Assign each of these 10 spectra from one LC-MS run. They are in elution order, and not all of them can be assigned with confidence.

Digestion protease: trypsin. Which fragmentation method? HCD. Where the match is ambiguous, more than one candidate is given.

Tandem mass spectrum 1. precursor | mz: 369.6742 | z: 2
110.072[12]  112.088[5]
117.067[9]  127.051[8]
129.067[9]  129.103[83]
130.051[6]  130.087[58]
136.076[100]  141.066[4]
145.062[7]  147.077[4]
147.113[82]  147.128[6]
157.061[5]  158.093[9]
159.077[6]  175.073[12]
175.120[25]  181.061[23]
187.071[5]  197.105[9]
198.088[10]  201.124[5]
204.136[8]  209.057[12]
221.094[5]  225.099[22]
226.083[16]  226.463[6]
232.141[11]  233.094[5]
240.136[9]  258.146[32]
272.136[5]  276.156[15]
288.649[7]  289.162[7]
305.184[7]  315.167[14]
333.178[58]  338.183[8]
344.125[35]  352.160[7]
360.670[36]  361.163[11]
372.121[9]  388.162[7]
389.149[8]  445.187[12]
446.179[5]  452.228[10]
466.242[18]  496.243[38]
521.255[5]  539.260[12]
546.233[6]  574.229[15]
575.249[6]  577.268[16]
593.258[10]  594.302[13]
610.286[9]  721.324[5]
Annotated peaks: none
What it could be: no reliable match
Measured neutral mass: 737.334 Da

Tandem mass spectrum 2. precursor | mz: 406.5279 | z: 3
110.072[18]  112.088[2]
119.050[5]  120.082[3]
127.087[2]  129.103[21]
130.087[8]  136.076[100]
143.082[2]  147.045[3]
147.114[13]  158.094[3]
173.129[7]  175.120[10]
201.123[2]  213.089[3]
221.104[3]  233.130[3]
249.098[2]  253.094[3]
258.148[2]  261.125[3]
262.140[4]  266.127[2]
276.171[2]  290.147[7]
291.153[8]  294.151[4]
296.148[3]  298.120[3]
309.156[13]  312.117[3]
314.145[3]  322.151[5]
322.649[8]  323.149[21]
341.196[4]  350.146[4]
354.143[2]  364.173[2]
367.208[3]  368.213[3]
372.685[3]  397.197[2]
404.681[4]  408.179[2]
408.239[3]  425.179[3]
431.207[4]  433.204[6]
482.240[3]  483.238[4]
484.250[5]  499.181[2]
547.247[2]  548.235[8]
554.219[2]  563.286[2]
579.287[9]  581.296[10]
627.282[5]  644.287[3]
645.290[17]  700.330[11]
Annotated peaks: none
What it could be: unassigned
Measured neutral mass: 1216.562 Da

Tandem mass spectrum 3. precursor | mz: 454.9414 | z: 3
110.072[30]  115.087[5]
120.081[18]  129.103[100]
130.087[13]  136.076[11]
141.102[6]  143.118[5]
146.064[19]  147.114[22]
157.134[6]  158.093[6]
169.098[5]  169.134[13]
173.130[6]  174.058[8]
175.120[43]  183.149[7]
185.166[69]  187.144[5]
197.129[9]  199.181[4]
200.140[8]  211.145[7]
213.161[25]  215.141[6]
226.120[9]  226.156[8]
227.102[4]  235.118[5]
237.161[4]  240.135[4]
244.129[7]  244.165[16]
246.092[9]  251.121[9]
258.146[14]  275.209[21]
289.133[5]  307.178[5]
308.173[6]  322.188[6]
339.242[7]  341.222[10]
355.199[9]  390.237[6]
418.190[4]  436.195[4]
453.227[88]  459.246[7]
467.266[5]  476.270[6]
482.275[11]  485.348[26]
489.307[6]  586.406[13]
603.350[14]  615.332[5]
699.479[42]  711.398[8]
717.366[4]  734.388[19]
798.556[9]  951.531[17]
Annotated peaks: none
What it could be: unassigned
Measured neutral mass: 1361.802 Da

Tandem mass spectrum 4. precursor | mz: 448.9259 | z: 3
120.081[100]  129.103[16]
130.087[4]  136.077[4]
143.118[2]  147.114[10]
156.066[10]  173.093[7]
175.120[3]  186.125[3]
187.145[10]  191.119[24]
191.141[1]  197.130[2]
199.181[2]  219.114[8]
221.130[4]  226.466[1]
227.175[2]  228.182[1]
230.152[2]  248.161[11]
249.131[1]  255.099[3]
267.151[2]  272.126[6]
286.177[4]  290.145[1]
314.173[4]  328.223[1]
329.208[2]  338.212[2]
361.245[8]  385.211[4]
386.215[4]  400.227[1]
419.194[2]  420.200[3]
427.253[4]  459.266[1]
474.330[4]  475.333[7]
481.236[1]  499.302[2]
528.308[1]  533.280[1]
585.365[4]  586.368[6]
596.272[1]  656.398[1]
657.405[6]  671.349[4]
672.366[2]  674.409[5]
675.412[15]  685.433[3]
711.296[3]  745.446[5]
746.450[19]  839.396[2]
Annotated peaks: none
What it could be: none found
Measured neutral mass: 1343.756 Da

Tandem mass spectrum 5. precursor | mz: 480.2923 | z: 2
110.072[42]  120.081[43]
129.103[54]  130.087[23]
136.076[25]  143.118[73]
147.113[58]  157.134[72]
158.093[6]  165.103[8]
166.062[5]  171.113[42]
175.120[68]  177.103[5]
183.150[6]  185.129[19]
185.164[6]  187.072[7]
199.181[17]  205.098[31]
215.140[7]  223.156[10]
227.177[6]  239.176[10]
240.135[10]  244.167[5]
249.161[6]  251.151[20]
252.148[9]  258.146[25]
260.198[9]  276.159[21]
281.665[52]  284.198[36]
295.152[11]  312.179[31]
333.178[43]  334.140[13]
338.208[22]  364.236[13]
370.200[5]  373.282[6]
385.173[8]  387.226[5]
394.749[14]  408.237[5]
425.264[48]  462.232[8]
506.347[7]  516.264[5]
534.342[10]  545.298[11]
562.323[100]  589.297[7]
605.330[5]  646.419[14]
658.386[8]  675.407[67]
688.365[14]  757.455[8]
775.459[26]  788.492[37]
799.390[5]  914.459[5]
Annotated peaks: y(1)-H2O+ (129.103); y(1)-NH3+ (130.087); y(1)+ (147.113); a(2)+ (157.134); b(2)+ (185.129); y(2)+ (260.198); y(3)+ (373.282); y(6)+ (646.419); y(7)-H2O+ (757.455); y(7)+ (775.459)
What it could be:
- ALESSVLIK, medium
Measured neutral mass: 958.570 Da

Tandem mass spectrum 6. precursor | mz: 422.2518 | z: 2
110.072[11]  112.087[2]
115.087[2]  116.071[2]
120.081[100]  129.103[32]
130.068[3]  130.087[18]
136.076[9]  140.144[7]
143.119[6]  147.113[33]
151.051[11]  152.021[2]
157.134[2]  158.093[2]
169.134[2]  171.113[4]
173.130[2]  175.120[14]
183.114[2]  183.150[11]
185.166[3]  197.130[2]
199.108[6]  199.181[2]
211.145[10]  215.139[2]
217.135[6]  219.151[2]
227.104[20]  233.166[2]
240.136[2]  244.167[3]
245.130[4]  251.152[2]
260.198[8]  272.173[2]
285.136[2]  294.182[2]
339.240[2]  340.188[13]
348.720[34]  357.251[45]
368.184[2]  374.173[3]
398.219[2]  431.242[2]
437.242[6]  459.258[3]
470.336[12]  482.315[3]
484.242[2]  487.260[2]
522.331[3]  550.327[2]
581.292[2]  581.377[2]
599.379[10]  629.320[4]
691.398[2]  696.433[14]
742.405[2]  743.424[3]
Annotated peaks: immonium F (120.081); y(1)-H2O+ (129.103); y(1)-NH3+ (130.087); y(1)+ (147.113); IP-CO internal (183.150); PE-CO internal (199.108); IP internal (211.145); a(2)+ (217.135); PE internal (227.104); b(2)+ (245.130); y(2)+ (260.198); y(3)-H2O+ (339.240); PEI internal (340.188); y(6)++ (348.720); y(3)+ (357.251); b(3)+ (374.173); PEIP internal (437.242); y(4)+ (470.336); b(4)+ (487.260); PEIPL internal (550.327); y(5)+ (599.379); y(6)+ (696.433)
What it could be:
- FPEIPLK, low
- FPELPIK, low
The sequence fits with Ile and with Leu.
Measured neutral mass: 842.489 Da

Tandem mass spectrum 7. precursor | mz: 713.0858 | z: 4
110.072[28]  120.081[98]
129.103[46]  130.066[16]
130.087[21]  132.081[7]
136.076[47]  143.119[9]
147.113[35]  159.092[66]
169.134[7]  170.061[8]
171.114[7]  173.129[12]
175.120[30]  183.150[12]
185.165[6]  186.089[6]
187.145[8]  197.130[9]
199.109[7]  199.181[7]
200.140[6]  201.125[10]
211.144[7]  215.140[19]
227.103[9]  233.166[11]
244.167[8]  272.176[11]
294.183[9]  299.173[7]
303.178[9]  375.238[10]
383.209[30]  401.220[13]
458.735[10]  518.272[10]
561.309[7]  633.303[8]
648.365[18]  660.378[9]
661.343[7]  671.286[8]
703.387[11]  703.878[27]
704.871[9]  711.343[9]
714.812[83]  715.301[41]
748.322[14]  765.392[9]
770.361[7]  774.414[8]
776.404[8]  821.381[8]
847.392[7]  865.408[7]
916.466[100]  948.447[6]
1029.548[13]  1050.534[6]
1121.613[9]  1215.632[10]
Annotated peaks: immonium H (110.072); immonium F (120.081); y(1)+ (175.120); y(5)+ (518.272); y(6)+ (633.303); y(7)+ (748.322); y(21)+++ (770.361); b(15)++ (821.381); y(8)+ (847.392); y(9)+ (948.447)
What it could be:
- TMGHNFIAPEHMAFGLFTVDDGNATR, fairly high
Formula: C125H185N35O38S2 | Theoretical neutral mass: 2848.3061 Da | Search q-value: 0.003 | Measured neutral mass: 2848.314 Da

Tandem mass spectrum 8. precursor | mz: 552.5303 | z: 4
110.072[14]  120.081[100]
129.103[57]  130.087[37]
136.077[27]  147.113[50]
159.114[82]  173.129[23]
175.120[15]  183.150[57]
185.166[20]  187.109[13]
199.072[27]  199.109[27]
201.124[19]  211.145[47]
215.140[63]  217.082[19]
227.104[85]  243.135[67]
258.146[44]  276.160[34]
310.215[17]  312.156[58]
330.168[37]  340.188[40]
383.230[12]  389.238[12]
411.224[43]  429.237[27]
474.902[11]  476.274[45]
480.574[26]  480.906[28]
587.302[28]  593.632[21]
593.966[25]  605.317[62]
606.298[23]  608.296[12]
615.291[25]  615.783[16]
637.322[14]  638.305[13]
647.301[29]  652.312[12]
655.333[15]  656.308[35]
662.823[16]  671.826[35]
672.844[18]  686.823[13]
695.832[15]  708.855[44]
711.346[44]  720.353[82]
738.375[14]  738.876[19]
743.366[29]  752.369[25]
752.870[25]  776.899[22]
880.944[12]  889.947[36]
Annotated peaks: none
What it could be: unidentified
Measured neutral mass: 2206.092 Da

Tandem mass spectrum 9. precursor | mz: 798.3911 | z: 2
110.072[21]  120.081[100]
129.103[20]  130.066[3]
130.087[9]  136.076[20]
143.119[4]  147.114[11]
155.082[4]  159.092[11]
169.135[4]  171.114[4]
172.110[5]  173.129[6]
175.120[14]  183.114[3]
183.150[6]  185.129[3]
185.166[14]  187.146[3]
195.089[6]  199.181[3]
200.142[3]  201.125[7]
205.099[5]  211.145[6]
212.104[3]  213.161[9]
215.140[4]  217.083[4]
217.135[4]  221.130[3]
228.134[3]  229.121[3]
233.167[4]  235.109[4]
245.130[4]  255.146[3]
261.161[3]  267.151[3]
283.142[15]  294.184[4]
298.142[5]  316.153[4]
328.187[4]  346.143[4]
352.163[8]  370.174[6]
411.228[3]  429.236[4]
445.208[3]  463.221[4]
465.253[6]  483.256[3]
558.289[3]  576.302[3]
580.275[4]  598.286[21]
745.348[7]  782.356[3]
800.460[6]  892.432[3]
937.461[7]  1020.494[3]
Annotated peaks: none
What it could be: unidentified
Measured neutral mass: 1594.768 Da

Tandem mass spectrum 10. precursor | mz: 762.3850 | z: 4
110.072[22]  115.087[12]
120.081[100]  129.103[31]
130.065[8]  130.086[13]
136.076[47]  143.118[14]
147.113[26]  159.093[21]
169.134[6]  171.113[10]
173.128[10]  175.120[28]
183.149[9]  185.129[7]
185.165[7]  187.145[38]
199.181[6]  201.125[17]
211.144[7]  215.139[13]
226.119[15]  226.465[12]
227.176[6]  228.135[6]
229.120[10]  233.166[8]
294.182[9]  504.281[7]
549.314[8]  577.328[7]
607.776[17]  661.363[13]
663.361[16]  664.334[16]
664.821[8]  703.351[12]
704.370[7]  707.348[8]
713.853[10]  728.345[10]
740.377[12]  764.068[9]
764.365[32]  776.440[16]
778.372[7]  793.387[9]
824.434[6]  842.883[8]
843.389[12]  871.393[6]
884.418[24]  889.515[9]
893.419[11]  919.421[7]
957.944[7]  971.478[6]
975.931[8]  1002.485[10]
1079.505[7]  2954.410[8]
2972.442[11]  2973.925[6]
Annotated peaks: immonium H (110.072); immonium F (120.081); immonium Y (136.076); y(1)+ (175.120); y(4)+ (549.314); b(10)++ (607.776); y(5)+ (663.361); b(12)++ (713.853); y(6)+ (776.440); b(13)++ (778.372); b(14)++ (842.883); b(14)++ isotope (843.389); b(15)-H2O++ (884.418); y(7)+ (889.515); b(15)++ (893.419); b(16)-H2O++ (957.944); b(18)++ (1079.505)
What it could be:
- SDEERTPVYHIVEETFPQLLNIFNR, fairly high
Formula: C137H208N36O43 | Theoretical neutral mass: 3045.5196 Da | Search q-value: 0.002 | Measured neutral mass: 3045.511 Da